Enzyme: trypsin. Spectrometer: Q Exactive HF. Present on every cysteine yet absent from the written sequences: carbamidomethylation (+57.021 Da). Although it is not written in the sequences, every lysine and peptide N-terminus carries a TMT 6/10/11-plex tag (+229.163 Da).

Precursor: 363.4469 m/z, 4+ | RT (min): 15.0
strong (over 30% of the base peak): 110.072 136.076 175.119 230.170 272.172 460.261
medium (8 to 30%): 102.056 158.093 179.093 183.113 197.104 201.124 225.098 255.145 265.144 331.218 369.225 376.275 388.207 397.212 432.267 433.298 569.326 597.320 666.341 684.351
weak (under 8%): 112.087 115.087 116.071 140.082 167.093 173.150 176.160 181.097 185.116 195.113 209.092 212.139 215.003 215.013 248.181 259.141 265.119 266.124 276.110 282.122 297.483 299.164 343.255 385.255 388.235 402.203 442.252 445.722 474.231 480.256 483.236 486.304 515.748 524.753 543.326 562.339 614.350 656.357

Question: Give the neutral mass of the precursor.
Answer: M = (m/z − 1.00728) × 4 = 1449.758 Da.

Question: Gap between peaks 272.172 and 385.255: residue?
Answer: The peaks are 113.083 apart, matching leucine or isoleucine (L/I) with residue mass 113.084.

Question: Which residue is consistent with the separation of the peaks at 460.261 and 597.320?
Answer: Delta = 137.059; match: histidine (H) (residue mass 137.059).

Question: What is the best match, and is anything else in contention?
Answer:
1) TEHSHSGTLPR (0.99)

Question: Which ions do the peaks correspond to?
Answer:
y1: 175.119
y2: 272.172
y3: 385.255
y4: 486.304
y5: 543.326
b1: 331.218
b2: 460.261
b3: 597.320
b3++: 299.164
b4: 684.351
b7++: 483.236
y1-NH3: 158.093
y2-NH3: 255.145
b2-H2O: 442.252
b4-H2O: 666.341
b5-H2O++: 402.203
b6-H2O++: 445.722
b7-H2O++: 474.231
b8-H2O++: 524.753
a2: 432.267
a3: 569.326
a4: 656.357
HS-CO internal: 197.104
HS internal: 225.098
HSG internal: 282.122
imm. E: 102.056
imm. H: 110.072
imm. R-NH3: 112.087
tag ion: 230.170